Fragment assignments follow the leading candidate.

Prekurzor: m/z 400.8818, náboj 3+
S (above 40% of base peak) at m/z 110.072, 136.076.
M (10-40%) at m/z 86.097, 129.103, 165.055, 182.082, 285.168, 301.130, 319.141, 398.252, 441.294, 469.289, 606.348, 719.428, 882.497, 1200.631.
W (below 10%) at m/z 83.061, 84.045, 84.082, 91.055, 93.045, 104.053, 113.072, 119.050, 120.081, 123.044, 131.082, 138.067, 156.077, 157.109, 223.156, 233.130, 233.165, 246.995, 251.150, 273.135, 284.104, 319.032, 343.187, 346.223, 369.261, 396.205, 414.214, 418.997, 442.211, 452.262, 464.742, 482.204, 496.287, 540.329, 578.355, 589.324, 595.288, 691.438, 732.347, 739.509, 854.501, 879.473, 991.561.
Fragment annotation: 182.082 -> y1 +Y; 319.141 -> y2 +H; 482.204 -> y3 +Y; 595.288 -> y4 +I; 732.347 -> y5 +H; 285.168 -> b2 +RQ; 398.252 -> b3 +L; 469.289 -> b4 +A; 606.348 -> b5 +H; 719.428 -> b6 +I; 882.497 -> b7 +Y; 301.130 -> y2-H2O; 452.262 -> b4-NH3; 589.324 -> b5-NH3; 441.294 -> a4; 578.355 -> a5; 691.438 -> a6; 854.501 -> a7; 1200.631 -> parent; 223.156 -> internal HI-CO; 251.150 -> internal HI; 414.214 -> internal HIY; 84.045 -> imm Q-NH3; 86.097 -> imm L/I; 110.072 -> imm H; 136.076 -> imm Y
Possible sequences: {"RQLAHIYHY": "very strong, 99%"}
Mods: none
Molecular formula: C56H81N17O13
Error: +3.0 ppm
Explained intensity: 80%
Backbone bonds with an ion: 7 of 8
Measured neutral mass: 1199.624 Da
Order not fixed by the main ion series: R1-Q2

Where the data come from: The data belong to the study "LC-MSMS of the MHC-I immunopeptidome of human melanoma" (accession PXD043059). The origin of the sample is Homo sapiens. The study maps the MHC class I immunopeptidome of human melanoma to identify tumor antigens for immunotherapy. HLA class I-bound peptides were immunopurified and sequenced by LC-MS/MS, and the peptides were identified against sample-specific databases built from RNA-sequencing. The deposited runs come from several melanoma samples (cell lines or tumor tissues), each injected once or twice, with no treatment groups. The sample: extract: MHC class I immunoprecipitated peptides. The spectra come from peptides that were not subjected to protease digestion. Tandem mass spectra were obtained on orbitrap.